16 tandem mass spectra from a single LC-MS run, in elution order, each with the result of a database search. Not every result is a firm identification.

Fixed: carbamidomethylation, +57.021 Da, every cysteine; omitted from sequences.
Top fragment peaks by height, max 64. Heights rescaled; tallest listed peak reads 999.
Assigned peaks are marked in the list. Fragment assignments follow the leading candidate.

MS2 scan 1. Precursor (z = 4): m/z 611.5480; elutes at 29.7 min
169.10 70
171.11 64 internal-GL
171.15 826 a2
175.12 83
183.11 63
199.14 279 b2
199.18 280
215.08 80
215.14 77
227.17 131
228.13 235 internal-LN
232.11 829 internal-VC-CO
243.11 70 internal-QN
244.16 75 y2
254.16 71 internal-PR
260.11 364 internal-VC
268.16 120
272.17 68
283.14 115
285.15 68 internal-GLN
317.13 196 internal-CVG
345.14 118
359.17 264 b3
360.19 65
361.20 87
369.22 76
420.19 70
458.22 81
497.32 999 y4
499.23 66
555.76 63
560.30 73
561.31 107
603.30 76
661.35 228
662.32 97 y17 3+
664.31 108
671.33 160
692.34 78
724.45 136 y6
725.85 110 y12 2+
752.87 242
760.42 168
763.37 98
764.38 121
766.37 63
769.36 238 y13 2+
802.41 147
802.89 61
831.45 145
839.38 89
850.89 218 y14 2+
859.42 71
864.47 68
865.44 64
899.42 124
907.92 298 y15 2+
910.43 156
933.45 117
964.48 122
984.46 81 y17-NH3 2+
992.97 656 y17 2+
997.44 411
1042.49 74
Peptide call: VVCVGLNYSGHCDEQNIPRPK isolated at M+1
Confidence: 0.99
Formula: C103H164N32O33S2
Theoretical neutral mass: 2441.1580 Da
Bonds covered: 10 of 20
Source protein: Fumarylacetoacetase-like C-terminal domain-containing protein (PSYICH_LOCUS14437, A0A9P0DC59)
Protein's organism: Psylliodes chrysocephalus
Neutral mass: 2442.163 Da (M+1 peak)

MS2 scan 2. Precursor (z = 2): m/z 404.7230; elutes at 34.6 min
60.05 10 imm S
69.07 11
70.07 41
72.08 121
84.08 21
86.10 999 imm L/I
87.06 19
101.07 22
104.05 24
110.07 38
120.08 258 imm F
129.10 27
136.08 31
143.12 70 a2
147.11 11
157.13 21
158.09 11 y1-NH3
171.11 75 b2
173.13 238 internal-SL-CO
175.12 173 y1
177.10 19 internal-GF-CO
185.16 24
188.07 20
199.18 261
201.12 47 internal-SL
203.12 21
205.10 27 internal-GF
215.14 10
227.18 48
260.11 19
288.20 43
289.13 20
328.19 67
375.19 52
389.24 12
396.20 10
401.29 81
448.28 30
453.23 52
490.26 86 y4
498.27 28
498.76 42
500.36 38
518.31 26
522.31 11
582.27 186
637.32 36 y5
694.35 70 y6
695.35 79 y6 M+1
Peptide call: LGFSLDR isolated at M+1
Confidence: 0.70
Next best: IGFDISR isolated at M+1, probability 0.25
Another sequence also explains some of the peaks.
Neutral mass: 807.431 Da (M+1 peak)

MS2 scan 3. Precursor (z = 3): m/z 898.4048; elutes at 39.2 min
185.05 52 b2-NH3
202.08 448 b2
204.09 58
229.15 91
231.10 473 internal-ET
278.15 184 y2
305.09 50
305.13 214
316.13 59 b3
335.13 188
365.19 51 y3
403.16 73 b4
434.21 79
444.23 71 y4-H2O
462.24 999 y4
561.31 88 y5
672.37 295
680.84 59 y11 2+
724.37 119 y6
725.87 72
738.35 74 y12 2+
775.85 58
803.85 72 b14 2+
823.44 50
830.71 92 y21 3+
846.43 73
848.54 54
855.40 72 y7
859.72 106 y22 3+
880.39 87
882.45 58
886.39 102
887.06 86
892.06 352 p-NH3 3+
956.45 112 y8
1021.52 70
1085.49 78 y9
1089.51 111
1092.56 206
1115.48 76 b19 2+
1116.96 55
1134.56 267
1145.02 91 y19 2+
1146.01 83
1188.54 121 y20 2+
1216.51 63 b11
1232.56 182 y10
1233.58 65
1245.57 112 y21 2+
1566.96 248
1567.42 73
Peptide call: NSNSGGQNWRDDKFETMYVPSMK isolated at M+2
Confidence: 0.99
Formula: C114H171N33O39S2
Theoretical neutral mass: 2690.1853 Da
Bonds covered: 15 of 22
Source protein: K Homology domain-containing protein (PSYICH_LOCUS2479, A0A9P0G957)
Protein's organism: Psylliodes chrysocephalus
Neutral mass: 2692.193 Da (M+2 peak)

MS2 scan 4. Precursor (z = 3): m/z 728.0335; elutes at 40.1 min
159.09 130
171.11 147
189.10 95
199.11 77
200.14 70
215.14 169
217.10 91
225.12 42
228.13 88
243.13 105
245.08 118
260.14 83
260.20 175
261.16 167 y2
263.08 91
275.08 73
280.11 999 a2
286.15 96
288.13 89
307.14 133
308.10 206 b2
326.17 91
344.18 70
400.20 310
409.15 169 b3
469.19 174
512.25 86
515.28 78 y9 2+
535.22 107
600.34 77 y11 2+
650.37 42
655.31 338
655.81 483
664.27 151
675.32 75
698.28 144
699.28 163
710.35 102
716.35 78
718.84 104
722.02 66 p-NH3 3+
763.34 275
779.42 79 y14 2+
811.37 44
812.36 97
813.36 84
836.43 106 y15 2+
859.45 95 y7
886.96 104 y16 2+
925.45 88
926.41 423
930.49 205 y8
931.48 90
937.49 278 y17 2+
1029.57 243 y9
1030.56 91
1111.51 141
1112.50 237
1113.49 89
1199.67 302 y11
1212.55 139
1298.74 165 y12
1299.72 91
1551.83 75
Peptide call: CFTTNCVVGIVANKENINK isolated at M+1
Confidence: 0.99
Formula: C92H153N27O30S2
Theoretical neutral mass: 2180.0718 Da
Bonds covered: 10 of 18
Source protein: fumarate hydratase (PSYICH_LOCUS5614, A0A9P0GC51)
Protein's organism: Psylliodes chrysocephalus
Neutral mass: 2181.079 Da (M+1 peak)

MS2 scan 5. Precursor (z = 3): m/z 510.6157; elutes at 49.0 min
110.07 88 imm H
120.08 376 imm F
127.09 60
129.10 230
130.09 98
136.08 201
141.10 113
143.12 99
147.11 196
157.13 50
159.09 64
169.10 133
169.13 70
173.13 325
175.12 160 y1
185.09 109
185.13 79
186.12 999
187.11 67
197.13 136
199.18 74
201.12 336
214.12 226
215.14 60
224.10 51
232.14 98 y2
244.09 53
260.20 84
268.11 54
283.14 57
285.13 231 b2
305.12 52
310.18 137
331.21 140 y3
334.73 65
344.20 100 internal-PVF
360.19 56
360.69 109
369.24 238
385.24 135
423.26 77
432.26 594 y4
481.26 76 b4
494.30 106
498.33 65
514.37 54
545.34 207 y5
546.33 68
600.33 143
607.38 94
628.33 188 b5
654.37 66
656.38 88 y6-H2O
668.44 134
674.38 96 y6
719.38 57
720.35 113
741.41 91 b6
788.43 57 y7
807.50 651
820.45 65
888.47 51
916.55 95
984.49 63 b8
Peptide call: FHPVFINELTVGR isolated at M+1
Confidence: 0.99
Formula: C72H109N19O18
Theoretical neutral mass: 1527.8198 Da
Bonds covered: 10 of 12
Source protein: PUM-HD domain-containing protein (PSYICH_LOCUS8521, A0A9P0GGS3)
Protein's organism: Psylliodes chrysocephalus
Neutral mass: 1528.825 Da (M+1 peak)

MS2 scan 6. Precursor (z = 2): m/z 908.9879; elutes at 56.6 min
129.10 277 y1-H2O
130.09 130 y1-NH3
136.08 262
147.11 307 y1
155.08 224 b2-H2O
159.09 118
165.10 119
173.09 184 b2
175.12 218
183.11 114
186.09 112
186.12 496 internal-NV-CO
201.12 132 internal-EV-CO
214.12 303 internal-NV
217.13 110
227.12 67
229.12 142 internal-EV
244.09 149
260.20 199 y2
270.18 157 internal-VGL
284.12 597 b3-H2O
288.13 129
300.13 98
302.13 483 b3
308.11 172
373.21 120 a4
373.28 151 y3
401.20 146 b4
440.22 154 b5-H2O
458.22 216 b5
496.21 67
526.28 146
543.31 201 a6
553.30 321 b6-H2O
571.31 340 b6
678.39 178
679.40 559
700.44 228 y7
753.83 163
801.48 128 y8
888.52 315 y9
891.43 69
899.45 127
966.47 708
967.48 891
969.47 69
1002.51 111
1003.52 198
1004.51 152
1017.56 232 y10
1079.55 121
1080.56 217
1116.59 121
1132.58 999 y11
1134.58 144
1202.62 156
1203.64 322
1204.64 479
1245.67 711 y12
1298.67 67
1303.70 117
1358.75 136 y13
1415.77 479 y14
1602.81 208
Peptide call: ATEVGLIDESTGGNVLLK isolated at M+1
Confidence: 0.99
Formula: C78H134N20O29
Theoretical neutral mass: 1814.9626 Da
Bonds covered: 13 of 17
Source protein: nucleoside diphosphate phosphatase (PSYICH_LOCUS5833, A0A9P0CRR2)
Protein's organism: Psylliodes chrysocephalus
Neutral mass: 1815.961 Da (M+1 peak)

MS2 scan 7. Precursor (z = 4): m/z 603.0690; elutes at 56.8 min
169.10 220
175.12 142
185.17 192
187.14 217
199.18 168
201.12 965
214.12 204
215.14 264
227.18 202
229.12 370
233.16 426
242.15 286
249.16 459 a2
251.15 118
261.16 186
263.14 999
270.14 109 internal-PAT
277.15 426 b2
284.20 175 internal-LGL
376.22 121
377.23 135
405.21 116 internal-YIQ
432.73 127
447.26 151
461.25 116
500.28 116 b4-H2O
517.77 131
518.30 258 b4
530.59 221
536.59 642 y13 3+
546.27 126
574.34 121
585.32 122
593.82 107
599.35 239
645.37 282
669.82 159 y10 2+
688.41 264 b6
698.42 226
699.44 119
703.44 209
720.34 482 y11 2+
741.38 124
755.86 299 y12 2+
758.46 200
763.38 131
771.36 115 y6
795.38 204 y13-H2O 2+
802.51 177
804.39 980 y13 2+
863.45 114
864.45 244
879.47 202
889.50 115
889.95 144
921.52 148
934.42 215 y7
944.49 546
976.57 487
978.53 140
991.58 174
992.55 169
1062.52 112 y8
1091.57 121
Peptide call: LYIQLGLPATFEKYEEQTHK isolated at M+1
Confidence: 0.99
Formula: C112H170N26O33
Theoretical neutral mass: 2407.2424 Da
Bonds covered: 10 of 19
Neutral mass: 2408.247 Da (M+1 peak)

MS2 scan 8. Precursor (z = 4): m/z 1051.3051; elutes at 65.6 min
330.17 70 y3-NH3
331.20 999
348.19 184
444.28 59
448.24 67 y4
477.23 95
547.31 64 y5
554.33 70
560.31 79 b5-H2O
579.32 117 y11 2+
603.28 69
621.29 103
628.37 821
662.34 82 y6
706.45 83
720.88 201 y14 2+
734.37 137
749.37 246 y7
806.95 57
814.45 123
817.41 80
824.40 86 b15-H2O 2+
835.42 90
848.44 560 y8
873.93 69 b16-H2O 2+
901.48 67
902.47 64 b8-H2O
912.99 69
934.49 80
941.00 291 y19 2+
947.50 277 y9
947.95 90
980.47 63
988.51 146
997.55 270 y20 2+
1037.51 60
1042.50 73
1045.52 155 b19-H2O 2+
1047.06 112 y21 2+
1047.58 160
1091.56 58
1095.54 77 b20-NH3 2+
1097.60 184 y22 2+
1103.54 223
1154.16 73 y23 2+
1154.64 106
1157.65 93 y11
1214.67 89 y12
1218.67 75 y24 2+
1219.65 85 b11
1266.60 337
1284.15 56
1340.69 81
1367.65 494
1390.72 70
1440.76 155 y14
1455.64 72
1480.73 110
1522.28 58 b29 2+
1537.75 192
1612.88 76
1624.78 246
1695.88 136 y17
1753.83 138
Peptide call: YTLTVENVNGKDTETVELTVLGKPSAPEGPLVVSDVTAEK isolated at M+2
Confidence: 0.70
Next best: YTLTVENVN[Deamidated]GKDTETVELTVLGKPSAPEGPLVVSDVTAEK isolated at M+1, probability 0.15
The 1 Da shift has two readings: isotope or deamidation.
Source protein: non-specific serine/threonine protein kinase (PSYICH_LOCUS4557, A0A9P0CR31)
Protein's organism: Psylliodes chrysocephalus
Neutral mass: 4201.191 Da (M+2 peak)

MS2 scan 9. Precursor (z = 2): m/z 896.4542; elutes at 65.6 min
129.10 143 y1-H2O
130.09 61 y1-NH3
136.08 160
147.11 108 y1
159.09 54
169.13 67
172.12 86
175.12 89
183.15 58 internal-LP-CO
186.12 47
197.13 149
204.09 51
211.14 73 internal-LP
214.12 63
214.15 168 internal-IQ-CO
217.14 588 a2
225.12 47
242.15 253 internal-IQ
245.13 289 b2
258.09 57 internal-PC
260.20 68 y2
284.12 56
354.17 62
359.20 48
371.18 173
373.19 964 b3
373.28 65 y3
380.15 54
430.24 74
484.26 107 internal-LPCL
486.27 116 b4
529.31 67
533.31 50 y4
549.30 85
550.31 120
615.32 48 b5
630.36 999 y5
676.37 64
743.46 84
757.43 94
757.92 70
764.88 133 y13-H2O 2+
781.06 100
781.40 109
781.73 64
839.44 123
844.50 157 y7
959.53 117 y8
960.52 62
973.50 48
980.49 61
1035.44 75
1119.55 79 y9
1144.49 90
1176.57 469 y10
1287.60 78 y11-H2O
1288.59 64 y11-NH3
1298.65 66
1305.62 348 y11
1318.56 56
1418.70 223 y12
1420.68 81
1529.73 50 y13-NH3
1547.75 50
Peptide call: MIQIEGCDTLPCLLK isolated at M+1
Confidence: 0.90
Formula: C76H131N19O24S3
Theoretical neutral mass: 1789.8776 Da
Bonds covered: 12 of 14
Source protein: MD-2-related lipid-recognition domain-containing protein (PSYICH_LOCUS2449, A0A9P0CLE4)
Protein's organism: Psylliodes chrysocephalus
Neutral mass: 1790.894 Da (M+1 peak)

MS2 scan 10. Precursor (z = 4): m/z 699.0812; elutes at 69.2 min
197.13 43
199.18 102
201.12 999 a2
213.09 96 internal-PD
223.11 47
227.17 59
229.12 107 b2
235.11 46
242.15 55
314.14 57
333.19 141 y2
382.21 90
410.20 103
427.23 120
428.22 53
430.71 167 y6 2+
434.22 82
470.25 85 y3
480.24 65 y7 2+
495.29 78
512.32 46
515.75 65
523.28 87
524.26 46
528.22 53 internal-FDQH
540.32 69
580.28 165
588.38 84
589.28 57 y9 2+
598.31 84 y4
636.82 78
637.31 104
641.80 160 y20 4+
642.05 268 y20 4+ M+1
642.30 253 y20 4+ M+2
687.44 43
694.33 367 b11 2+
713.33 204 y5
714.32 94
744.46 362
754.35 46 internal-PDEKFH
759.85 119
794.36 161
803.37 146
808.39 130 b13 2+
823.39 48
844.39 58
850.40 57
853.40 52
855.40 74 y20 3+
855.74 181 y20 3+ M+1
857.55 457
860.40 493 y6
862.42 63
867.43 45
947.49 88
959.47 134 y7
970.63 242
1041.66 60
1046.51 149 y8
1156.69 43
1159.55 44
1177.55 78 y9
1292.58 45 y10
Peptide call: DLPDEKFHLYELDMSVFDQHWK isolated at M+1
Confidence: 0.99
Formula: C129H182N30O38S
Theoretical neutral mass: 2791.2952 Da
Bonds covered: 11 of 21
Source protein: Sarcosine dehydrogenase (PSYICH_LOCUS4877, A0A9P0GBV2)
Protein's organism: Psylliodes chrysocephalus
Neutral mass: 2792.296 Da (M+1 peak)

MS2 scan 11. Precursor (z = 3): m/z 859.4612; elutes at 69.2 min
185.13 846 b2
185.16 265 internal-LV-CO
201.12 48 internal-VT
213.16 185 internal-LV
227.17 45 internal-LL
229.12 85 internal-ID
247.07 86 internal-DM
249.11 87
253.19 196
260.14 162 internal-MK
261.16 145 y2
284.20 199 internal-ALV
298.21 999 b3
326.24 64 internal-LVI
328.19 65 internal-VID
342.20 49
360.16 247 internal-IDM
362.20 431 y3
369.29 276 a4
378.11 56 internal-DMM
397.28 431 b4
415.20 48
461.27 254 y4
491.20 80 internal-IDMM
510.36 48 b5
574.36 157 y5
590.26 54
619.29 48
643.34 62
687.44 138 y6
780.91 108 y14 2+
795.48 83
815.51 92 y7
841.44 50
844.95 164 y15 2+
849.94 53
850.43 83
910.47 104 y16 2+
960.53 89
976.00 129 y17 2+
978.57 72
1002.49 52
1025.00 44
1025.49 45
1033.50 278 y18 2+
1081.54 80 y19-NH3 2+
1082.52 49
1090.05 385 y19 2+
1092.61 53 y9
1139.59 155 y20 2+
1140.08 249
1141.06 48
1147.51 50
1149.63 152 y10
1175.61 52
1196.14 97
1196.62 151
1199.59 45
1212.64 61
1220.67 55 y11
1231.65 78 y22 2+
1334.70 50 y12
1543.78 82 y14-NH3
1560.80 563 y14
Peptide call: IALVIDMMKPENAGNYQLLVTNK isolated at M+1
Confidence: 0.99
Formula: C114H191N29O34S2
Theoretical neutral mass: 2574.3550 Da
Bonds covered: 19 of 22
Source protein: Obscurin (PSYICH_LOCUS8494, A0A9P0GFX6)
Protein's organism: Psylliodes chrysocephalus
Neutral mass: 2575.362 Da (M+1 peak)

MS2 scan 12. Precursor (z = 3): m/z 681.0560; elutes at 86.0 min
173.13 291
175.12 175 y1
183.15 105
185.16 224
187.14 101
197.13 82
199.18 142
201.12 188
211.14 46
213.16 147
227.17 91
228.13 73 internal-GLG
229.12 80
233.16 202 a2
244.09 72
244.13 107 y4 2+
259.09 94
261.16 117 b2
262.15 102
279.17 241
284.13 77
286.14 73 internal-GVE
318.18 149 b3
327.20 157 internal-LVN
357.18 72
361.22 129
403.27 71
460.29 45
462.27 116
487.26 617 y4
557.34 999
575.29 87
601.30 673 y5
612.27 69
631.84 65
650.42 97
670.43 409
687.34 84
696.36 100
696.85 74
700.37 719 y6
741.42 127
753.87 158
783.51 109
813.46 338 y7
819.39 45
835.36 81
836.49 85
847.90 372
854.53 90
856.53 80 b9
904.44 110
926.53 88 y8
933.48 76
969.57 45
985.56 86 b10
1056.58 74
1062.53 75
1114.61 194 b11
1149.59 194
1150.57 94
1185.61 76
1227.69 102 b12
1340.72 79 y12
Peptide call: FLGLGIVGVEELLVNPSQR isolated at M+1
Confidence: 0.99
Formula: C93H154N24O27
Theoretical neutral mass: 2039.1415 Da
Bonds covered: 11 of 18
Source protein: Uncharacterized protein (PSYICH_LOCUS13660, A0A9P0D805)
Protein's organism: Psylliodes chrysocephalus
Neutral mass: 2040.146 Da (M+1 peak)

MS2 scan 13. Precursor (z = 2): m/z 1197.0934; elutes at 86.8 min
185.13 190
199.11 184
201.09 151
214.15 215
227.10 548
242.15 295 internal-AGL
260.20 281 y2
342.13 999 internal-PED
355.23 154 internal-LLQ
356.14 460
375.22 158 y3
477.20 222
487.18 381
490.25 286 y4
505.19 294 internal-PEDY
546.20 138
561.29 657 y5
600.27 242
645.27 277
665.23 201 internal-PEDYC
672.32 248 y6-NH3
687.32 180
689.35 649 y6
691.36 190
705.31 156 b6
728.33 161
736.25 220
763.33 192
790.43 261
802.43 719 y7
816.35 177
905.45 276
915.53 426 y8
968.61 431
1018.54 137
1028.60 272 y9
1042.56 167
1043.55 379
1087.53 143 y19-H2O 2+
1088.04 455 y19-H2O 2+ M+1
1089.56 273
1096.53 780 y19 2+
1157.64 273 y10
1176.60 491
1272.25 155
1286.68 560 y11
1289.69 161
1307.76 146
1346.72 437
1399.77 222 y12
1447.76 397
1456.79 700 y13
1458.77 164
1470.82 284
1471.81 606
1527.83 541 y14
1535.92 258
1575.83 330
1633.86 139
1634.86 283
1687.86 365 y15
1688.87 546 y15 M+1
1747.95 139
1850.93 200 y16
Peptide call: ISPEDYCAGLEELLLQADDLK isolated at M+1
Confidence: 0.90
Formula: C104H166N24O38S
Theoretical neutral mass: 2391.1516 Da
Bonds covered: 16 of 20
Source protein: Eukaryotic translation initiation factor 4 gamma 3 (PSYICH_LOCUS8672, A0A9P0GFD5)
Protein's organism: Psylliodes chrysocephalus
Neutral mass: 2392.172 Da (M+1 peak)

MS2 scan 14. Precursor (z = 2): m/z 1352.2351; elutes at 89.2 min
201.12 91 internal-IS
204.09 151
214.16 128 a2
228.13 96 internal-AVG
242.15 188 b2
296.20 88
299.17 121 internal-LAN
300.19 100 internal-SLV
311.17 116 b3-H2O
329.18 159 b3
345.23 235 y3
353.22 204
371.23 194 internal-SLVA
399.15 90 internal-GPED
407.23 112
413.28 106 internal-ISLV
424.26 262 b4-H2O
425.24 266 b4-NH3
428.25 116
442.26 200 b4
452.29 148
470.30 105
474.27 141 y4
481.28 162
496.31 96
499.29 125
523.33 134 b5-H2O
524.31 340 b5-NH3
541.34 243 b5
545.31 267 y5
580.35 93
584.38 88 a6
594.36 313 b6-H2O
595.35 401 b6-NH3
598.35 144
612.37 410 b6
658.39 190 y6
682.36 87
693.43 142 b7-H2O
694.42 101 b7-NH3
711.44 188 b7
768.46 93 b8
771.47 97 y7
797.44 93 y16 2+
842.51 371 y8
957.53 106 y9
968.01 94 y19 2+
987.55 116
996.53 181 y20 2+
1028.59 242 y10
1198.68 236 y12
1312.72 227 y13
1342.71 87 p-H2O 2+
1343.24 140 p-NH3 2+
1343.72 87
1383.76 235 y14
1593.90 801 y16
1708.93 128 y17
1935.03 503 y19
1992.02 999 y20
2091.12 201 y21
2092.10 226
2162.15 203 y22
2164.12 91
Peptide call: QISLVAVGPEDPLANGIADALLAEGIR isolated at M+1
Confidence: 0.99
Formula: C119H200N32O39
Theoretical neutral mass: 2701.4650 Da
Bonds covered: 20 of 26
Source protein: Trifunctional purine biosynthetic protein adenosine-3 (PSYICH_LOCUS6474, A0A9P0CQ12)
Protein's organism: Psylliodes chrysocephalus
Neutral mass: 2702.456 Da (M+1 peak)

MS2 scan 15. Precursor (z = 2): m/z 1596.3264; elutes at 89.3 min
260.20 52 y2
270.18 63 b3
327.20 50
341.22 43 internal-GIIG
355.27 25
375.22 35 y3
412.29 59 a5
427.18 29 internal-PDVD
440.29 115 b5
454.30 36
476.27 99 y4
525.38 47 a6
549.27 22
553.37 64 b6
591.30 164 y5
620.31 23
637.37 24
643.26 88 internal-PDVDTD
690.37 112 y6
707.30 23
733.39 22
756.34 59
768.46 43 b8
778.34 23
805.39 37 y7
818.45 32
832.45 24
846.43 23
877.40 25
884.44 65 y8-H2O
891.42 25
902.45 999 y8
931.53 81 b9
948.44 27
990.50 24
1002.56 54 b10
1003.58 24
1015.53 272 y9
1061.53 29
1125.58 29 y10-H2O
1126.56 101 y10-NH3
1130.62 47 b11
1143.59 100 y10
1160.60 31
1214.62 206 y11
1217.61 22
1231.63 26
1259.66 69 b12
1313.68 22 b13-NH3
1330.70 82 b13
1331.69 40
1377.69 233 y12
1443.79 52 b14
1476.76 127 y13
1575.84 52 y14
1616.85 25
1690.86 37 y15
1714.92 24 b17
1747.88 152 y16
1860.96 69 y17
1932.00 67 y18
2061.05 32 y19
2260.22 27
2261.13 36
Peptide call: VGIIGISQYAQEALGDVVYAQLPDVDTDLK isolated at M+1
Confidence: 0.99
Formula: C143H228N34O48
Theoretical neutral mass: 3189.6445 Da
Bonds covered: 24 of 29
Source protein: Glycine cleavage system H protein (PSYICH_LOCUS9288, A0A9P0GCI5)
Protein's organism: Psylliodes chrysocephalus
Neutral mass: 3190.638 Da (M+1 peak)

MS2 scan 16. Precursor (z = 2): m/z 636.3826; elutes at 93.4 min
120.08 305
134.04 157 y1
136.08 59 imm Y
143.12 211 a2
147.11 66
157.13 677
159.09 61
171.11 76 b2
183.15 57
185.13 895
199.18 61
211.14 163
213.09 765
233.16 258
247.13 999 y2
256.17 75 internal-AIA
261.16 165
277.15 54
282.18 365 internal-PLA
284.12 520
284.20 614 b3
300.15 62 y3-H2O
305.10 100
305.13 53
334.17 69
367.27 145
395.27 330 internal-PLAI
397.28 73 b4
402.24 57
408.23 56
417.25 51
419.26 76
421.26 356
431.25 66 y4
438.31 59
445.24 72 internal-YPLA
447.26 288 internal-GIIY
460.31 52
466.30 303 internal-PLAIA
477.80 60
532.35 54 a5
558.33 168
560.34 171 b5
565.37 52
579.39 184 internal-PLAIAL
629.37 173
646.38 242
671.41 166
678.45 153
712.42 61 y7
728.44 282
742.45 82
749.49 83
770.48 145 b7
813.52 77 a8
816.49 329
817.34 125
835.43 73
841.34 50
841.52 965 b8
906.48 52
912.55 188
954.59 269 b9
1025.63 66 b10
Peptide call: IGIIYPLAIALD
Confidence: 0.99
Formula: C62H102N12O16
Theoretical neutral mass: 1270.7537 Da
Bonds covered: 9 of 11
Source protein: Pyruvate kinase (PSYICH_LOCUS8214, A0A9P0GF63)
Protein's organism: Psylliodes chrysocephalus
Neutral mass: 1270.751 Da

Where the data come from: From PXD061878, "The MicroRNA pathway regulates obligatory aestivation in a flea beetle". In terms of species, the sample is from Psylliodes chrysocephalus. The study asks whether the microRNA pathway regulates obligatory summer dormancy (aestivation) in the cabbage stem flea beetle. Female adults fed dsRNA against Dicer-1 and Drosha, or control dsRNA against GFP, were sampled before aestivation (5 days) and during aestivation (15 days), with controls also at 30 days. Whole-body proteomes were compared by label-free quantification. Conditions of this sample: material: whole body, adult females (pool of 4). Protease for the digest: trypsin. Mass spectrometer Q Exactive, fragmentation HCD.